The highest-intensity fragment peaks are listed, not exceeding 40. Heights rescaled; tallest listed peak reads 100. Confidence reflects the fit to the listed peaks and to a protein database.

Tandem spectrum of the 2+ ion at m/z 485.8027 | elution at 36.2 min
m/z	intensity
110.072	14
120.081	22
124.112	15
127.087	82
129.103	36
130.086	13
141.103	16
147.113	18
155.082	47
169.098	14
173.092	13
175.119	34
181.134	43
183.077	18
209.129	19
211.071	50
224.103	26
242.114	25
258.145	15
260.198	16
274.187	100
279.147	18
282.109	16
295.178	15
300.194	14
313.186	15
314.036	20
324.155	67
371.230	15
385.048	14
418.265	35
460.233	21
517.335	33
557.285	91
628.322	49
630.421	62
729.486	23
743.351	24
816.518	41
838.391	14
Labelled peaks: 147.11 (y1 +K), 260.20 (y2 +L), 418.27 (y4 +SA), 517.34 (y5 +V), 630.42 (y6 +L), 729.49 (y7 +V), 816.52 (y8 +S), 155.08 (b2 +GP), 242.11 (b3 +S), 129.10 (y1-H2O), 130.09 (y1-NH3), 224.10 (b3-H2O), 127.09 (a2), 258.15 (int. VSA), 300.19 (int. SVL), 371.23 (int. LVSA)
Proposed sequence: GPSVLVSALK
How sure: very strong, 99%
Could also be: none in contention
Mods: none
Monoisotopic mass: 969.5859 Da
Precursor error: +5.1 ppm
Share of listed intensity explained: 41%
Residues whose order the peaks leave open: G1-P2, S7-A8

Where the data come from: Cleavage enzyme: trypsin. The instrument in this experiment was Q Exactive; ions were fragmented by HCD.